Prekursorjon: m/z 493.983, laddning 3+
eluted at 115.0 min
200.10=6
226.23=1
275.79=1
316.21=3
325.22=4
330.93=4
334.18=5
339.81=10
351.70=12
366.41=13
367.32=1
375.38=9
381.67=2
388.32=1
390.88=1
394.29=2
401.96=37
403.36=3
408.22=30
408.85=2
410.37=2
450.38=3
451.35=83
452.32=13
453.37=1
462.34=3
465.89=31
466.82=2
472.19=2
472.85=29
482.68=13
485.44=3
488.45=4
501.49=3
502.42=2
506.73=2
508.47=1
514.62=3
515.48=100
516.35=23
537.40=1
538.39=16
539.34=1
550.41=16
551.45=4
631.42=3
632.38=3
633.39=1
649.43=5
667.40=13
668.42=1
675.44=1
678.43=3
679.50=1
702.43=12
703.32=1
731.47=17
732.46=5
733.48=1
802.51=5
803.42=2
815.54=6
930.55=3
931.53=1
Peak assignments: y1 +K[+304.2071] (451.35), y2 +V (550.41), y3 +Q (678.43), y3^2 (339.81), y4^2 +A (375.38), b4 (731.47), b4^2 (366.41), b5 +A (802.51), b5^2 (401.96), b6 +Q (930.55), b6^2 (465.89), b7^2 +V (515.48), y1+i (452.32), y2+i (551.45), y3+i (679.50), b4+i (732.46), b5+i (803.42), b6+i (931.53)
Possible sequences:
1. [+304.2071]-VDLVAQVK[+304.2071], very strong
Modified residues: a TMTpro tag on the N-terminus and a TMTpro tag on K8
Intensity explained: 59%
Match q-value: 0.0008
Source protein: Pericentrin (PCNT, O95613)
Protein positions: 2064-2071
Protein's organism: Homo sapiens
Measured neutral mass: 1478.927 Da
Order not fixed by the main ion series: V1-V4

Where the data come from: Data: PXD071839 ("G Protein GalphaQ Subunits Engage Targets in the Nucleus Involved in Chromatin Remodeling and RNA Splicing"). Source organism: Homo sapiens. Conditions of this sample: strain: HEK293A; material: cells; extract: streptavidin pulldown of biotinylated proteins; multiplexed conditions: Galphaq(Q209L)-TurboID, Galphaq(wild type)-TurboID, TurboID-CaaX control. Digestion: trypsin. Recorded with CID fragmentation (instrument: Orbitrap Fusion). The fragment scans are low resolution (about ±0.5 m/z).